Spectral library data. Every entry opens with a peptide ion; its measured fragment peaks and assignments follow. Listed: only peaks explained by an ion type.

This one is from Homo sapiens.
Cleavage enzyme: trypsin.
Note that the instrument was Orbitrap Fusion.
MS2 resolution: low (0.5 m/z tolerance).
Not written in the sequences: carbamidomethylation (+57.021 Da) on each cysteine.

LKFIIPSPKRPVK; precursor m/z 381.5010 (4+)
120.24	44	imm. F
129.16	100	y1-H2O+
147.18	35	y1+
195.16	11	b3++
242.29	17	b2+ or y6+++
362.87	28	y6++
389.23	23	b3+
406.22	10	y7++
454.91	11	y8++
499.35	10	y4+
502.26	20	b4+
724.48	28	y6+
Certainty: 99%

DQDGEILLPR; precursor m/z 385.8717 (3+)
158.06	11	y1-NH3+
175.12	79	y1+
244.07	34	b2+
254.20	10	y2-H2O+
272.14	100	y2+
342.13	10	b3-NH3+
359.15	12	b3+
498.36	71	y4+
499.32	17	y4+ iso1
545.22	12	b5+
Certainty: 99%

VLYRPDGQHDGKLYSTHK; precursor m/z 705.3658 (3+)
129.11	100	y1-H2O+
147.26	31	y1+
514.36	19	b4-H2O+
525.12	22	y9++ or b9-H2O++
534.05	45	b9++
591.43	58	b10++
635.63	52	y5+
683.99	58	b12++
744.42	38	b6+
929.48	49	b8+
933.72	36	y8+
984.59	42	b17++
Certainty: 99%